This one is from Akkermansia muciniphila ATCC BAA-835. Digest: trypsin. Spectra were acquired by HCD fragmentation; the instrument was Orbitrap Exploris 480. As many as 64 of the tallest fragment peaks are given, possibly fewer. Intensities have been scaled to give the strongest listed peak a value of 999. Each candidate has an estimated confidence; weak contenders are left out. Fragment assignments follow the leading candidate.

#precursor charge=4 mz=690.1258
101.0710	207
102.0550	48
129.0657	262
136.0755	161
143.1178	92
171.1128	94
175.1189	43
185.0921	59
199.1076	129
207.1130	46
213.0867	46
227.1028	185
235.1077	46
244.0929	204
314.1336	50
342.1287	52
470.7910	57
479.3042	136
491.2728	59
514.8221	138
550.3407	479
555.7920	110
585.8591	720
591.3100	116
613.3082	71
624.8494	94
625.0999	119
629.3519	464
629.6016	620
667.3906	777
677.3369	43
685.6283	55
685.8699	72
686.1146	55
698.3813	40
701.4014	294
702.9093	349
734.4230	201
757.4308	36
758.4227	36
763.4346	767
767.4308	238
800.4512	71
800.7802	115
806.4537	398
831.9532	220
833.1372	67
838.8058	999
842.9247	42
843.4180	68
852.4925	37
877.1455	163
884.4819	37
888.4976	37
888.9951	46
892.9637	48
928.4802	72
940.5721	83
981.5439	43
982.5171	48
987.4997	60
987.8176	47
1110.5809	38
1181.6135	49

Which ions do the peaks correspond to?
101.0710,a2
102.0550,immonium E
129.0657,b2
136.0755,immonium Y
143.1178,internal-LG-CO
171.1128,internal-LG
175.1189,y1
185.0921,internal-DP-CO
199.1076,internal-PE-CO
207.1130,internal-AY-CO
213.0867,internal-DP
227.1028,internal-PE
235.1077,internal-AY
244.0929,b3
314.1336,internal-PES
342.1287,internal-DPE
470.7910,y8-NH3++
479.3042,y8++
514.8221,y9++
550.3407,y10++
585.8591,y11++
629.3519,y23++++
629.6016,y23++++ 13C
667.3906,y12++
677.3369,b13++
685.8699,parent-NH3++++
686.1146,parent-NH3++++ 13C
701.4014,y19+++
702.9093,y13++
734.4230,y20+++
758.4227,y14-H2O++
763.4346,y21+++
767.4308,y14++
806.4537,y22+++
831.9532,y15++
838.8058,y23+++
877.1455,y24+++
888.4976,y16++
888.9951,y16++ 13C
940.5721,y8-NH3

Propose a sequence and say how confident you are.
GADPESVGRLLEEAYAAAPFVRLLGR
Match probability: 0.99
Other contenders: n/a